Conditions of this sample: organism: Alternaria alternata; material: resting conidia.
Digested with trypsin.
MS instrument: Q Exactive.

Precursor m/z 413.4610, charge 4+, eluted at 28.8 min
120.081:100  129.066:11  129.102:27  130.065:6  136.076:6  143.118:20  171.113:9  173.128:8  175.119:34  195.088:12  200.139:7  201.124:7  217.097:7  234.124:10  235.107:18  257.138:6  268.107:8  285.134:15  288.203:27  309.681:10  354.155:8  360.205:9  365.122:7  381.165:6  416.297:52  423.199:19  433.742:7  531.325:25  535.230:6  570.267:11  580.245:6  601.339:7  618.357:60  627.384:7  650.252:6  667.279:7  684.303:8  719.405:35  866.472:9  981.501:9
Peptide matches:
1. TNFHGLDFTSDKLR (prob. 0.99)
Mods: none
Theoretical neutral mass: 1649.8162 Da
Bonds covered: 8 of 13
Measured neutral mass: 1649.815 Da
Cleavage: one end was not made by the enzyme
Peak assignments: 175.119 -> y(1) +R, 288.203 -> y(2) +L, 416.297 -> y(3) +K, 531.325 -> y(4) +D, 618.357 -> y(5) +S, 309.681 -> y(5)++, 719.405 -> y(6) +T, 360.205 -> y(6)++, 866.472 -> y(7) +F, 433.742 -> y(7)++, 981.501 -> y(8) +D, 200.139 -> y(3)-NH3++, 143.118 -> internal GL-CO, 171.113 -> internal GL, 195.088 -> internal HG, 257.138 -> internal FH-CO, 285.134 -> internal FH, 423.199 -> internal HGLD, 120.081 -> immonium F